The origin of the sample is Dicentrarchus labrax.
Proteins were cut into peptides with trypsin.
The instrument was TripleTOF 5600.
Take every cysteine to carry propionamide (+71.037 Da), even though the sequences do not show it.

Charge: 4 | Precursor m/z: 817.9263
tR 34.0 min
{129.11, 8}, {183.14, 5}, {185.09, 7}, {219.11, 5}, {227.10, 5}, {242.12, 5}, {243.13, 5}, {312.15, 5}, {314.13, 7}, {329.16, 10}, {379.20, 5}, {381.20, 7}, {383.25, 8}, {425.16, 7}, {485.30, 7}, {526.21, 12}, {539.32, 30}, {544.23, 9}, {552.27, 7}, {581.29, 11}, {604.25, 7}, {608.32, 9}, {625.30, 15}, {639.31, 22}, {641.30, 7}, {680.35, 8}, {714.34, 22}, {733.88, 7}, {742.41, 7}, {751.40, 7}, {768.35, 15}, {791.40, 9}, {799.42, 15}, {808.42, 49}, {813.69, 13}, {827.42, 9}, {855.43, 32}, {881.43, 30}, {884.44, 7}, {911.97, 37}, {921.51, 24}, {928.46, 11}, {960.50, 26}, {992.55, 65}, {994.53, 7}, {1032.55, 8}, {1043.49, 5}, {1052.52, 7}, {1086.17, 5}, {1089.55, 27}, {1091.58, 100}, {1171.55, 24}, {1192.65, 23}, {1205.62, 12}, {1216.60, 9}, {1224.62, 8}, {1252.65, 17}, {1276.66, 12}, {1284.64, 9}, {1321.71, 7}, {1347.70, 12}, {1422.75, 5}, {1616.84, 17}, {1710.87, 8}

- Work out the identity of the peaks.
  552.27 y5
639.31 y6 +S
768.35 y7 +E
881.43 y8 +L
994.53 y9 +L
1091.58 y10 +P
1205.62 y11 +N
1276.66 y12 +A
1347.70 y13 +A
539.32 b5
1224.62 b12
733.88 b14(2+) +LE
791.40 b15(2+) +D
855.43 b16(2+) +Q
911.97 b17(2+) +I
608.32 b17(3+)
1032.55 b20(2+) +VAA
1089.55 b21(2+) +N
312.15 b3-NH3
243.13 int LE

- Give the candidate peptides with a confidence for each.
  KAEPIPGKMQGSLEDQIVAANPLLESYGNAK - 99%

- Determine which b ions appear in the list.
  b5, b12, b14, b15, b16, b17, b20 and b21.

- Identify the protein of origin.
  Myosin-7B (LOC127361202, A0A8P4GME8), residues 207 to 237; number of other genes with the same peptide: 1.

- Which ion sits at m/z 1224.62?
  m/z 1224.62, ion b12, the first 12 residues (KAEPIPGKMQGS), charge 1+.